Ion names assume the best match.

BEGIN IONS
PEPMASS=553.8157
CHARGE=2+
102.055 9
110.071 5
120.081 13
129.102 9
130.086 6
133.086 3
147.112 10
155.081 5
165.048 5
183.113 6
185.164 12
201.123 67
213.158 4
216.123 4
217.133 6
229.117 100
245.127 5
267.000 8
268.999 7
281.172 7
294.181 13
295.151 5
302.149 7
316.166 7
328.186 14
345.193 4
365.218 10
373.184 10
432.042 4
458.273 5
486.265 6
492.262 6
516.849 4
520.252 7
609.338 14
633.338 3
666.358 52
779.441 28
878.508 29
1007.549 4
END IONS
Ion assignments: y1 +K = 147.11, y2 +F = 294.18, y3 +A = 365.22, y5 +PF = 609.34, y6 +G = 666.36, y7 +L = 779.44, y8 +V = 878.51, y9 +E = 1007.55, b2 +VE = 229.12, b3 +V = 328.19, y1-H2O = 129.10, y1-NH3 = 130.09, a2 = 201.12, GP internal = 155.08, VL-CO internal = 185.16, VL internal = 213.16, PF-CO internal = 217.13, PF internal = 245.13, GPF internal = 302.15, PFA internal = 316.17, GPFA internal = 373.18, imm E = 102.06, imm F = 120.08
Proposed sequence: VEVLGPFAFK [near certain, 99%]
Mods: none
Matched intensity: 83%
Order not shown by the fragments: P6-F7

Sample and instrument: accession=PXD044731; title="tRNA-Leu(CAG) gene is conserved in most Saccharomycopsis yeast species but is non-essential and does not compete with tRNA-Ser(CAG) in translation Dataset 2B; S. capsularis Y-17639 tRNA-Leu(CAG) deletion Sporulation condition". Source organism: Saccharomycopsis capsularis. Sample details: strain: NRRL Y-17639; genotype: tRNA-Leu(CAG) deletion; material: cells; treatment: sporulation condition; medium: YM agar; time: 24 days at 25 °C. Cleaved with trypsin. Tandem mass spectra were obtained on Q Exactive. Where isotope peaks gave a fragment's charge, it was converted to its singly charged m/z.